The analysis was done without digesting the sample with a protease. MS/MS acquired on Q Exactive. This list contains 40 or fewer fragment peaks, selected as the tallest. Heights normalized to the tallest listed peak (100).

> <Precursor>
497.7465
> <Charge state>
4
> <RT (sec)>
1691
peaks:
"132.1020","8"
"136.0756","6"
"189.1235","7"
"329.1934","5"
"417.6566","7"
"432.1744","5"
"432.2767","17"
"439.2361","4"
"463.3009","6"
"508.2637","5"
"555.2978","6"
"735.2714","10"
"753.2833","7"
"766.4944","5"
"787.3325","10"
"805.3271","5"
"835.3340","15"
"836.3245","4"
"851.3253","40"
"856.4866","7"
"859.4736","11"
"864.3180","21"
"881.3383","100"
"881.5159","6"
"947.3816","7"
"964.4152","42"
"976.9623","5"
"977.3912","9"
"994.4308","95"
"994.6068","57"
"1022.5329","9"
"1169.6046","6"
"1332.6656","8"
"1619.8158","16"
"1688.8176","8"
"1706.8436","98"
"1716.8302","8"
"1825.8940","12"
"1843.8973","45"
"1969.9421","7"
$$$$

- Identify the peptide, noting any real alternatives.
  1. GSHSMRYFYTSVSRPGR (fairly high, 95%)

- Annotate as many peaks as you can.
  136.08: imm(Y) | 329.19: y3 | 555.30: y5-NH3 | 859.47: y8 | 1022.53: y9 | 1169.60: y10 | 1332.67: y11 | 1619.82: y13 | 1688.82: y14-H2O | 1706.84: y14 | 1825.89: y15-H2O | 1843.90: y15